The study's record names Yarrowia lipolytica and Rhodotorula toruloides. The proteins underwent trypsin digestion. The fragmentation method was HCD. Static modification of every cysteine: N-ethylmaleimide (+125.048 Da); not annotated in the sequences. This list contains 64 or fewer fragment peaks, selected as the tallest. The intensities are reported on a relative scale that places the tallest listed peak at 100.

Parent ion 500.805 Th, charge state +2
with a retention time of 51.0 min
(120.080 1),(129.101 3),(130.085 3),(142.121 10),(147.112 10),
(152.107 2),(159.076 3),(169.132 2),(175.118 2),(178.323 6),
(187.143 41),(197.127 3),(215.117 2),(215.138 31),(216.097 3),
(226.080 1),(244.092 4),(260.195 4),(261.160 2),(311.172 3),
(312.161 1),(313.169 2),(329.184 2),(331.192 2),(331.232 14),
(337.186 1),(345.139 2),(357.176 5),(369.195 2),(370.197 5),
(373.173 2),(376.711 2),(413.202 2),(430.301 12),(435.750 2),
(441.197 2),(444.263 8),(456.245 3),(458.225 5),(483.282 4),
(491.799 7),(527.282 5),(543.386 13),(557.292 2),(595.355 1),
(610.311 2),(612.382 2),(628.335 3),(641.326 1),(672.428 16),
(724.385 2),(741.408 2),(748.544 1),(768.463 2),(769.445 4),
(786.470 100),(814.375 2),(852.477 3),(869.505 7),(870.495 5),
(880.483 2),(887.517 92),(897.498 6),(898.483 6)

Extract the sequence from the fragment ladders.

A precursor at m/z 500.805 with charge 2+ means a neutral mass of 999.595 Da.

Starting from water plus a proton (19.018), the y series reads from the C-terminus:
y1 147.112: +128.094 = K
y2 260.195: +113.083 = L/I
y3 331.232: +71.037 = A
y4 430.301: +99.069 = V
y5 543.386: +113.085 = L/I
y6 672.428: +129.042 = E
y7 786.470: +114.042 = N
y8 887.517: +101.047 = T
What remains between the final y ion and the whole peptide (MH+)? 113.09 = L/I

From a start of one proton (1.007), the b ions read from the N-terminal end:
b2 215.138: +214.131 = maybe L/I + T; order not shown
b3 329.184: +114.046 = N
b4 458.225: +129.041 = E
b? 741.408: +283.183 = a stretch of undetermined residues
From the final b ion to the full peptide (MH+, water subtracted): 241.18 = maybe K + L/I; order not shown

Peptide: ITNELVALK | calculated mass: 999.596 Da. These steps cannot tell L from I.

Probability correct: 99%
Annotated peaks:
786.47,y7
887.52,y8
187.14,a2
215.14,b2
672.43,y6
331.23,y3
543.39,y5
430.30,y4
147.11,y1
444.26,y8^2+
869.51,y8-H2O
491.80,prec-H2O^2+
870.50,y8-NH3
458.23,b4
357.18,int NEL
244.09,int NE
769.45,y7-NH3
260.20,y2
130.09,y1-NH3
197.13,b2-H2O
311.17,b3-H2O
456.25,int NELV
129.10,y1-H2O
216.10,int TN
741.41,b7
724.39,b7-NH3
329.18,b3
345.14,int TNE
435.75,y8-NH3^2+
441.20,b4-NH3
768.46,y7-H2O
226.08,int NE-H2O